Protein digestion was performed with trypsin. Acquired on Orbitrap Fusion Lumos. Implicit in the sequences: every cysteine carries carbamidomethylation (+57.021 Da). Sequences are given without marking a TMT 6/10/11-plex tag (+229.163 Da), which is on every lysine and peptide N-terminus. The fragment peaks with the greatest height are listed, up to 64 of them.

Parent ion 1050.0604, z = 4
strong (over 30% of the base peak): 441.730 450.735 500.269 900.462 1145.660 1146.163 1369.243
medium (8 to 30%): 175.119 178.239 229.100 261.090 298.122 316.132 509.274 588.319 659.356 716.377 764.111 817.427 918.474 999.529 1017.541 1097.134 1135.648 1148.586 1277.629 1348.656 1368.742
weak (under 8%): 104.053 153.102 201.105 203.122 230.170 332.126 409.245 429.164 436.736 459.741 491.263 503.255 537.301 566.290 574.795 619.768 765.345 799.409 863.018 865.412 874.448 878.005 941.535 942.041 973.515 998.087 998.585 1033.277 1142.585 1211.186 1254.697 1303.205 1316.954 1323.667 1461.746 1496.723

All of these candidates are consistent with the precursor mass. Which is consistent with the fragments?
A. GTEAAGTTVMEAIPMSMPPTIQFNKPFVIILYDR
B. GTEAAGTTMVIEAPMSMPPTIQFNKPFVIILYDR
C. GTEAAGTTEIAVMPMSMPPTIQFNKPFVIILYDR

Which one? A, GTEAAGTTVMEAIPMSMPPTIQFNKPFVIILYDR.

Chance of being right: 0.99
Identified fragments:
  104.053 imm M
  175.119 y(1)
  230.170 whole tag
  298.122 int PMS-18
  316.132 int PMS
  332.126 int MEA
  409.245 int PPTI
  537.301 int PPTIQ
  566.290 y(4)
  588.319 b(4)
  659.356 b(5)
  716.377 b(6)
  764.111 y(17)^3
  799.409 b(7)-18
  817.427 b(7)
  900.462 b(8)-18
  918.474 b(8)
  941.535 y(13)^2
  942.041 y(13)^2 isotope
  998.087 y(14)^2
  998.585 y(14)^2 isotope
  999.529 b(9)-18
  1017.541 b(9)
  1097.134 y(16)^2
  1135.648 y(9)
  1145.660 y(17)^2
  1146.163 y(17)^2 isotope
  1148.586 b(10)
  1211.186 y(18)^2
  1254.697 y(19)^2
  1277.629 b(11)
  1348.656 b(12)
  1368.742 y(21)^2
  1369.243 y(21)^2 isotope
  1461.746 b(13)